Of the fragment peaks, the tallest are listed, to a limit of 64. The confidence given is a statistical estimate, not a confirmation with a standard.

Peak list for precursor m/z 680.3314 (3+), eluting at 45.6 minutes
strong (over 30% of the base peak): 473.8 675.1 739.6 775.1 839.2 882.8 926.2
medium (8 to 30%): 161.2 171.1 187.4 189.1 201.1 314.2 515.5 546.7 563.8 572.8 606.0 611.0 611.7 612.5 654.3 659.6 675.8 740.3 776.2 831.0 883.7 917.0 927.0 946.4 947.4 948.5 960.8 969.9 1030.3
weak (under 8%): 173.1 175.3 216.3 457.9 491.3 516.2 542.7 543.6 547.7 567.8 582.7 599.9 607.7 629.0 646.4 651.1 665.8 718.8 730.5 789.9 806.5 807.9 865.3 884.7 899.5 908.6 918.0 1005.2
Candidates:
- TSSSQAEGAEREFQAATLR (0.99)
Modifications: none; Elemental formula: C83H135N27O33; Calculated mass: 2037.9716 Da; Intensity explained: 48%; Backbone bonds with an ion: 13 of 18; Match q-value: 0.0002; Observed mass: 2037.972 Da; Stretches of unproven order: R11-E12, Q14-L18
Peak labels:
926.2,y17++
775.1,y14++
675.1,y12++
882.8,y16++
739.6,y13++
839.2,y15++
161.2,a2
546.7,y9++
659.6,y6
969.9,y18++
917.0,y17-H2O++
189.1,b2
611.0,y10++
171.1,b2-H2O
175.3,y1
646.4,y11++
491.3,b5
806.5,y7

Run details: The sample was prepared from Methylorubrum extorquens PA1. The sample: strain: PA1; material: bacterial cells; setting: in planta (Arabidopsis thaliana phyllosphere). Proteolytic enzyme: trypsin. Instrument: Orbitrap Fusion; fragmentation: HCD. Low-resolution MS/MS; allow 0.5 m/z on fragment masses.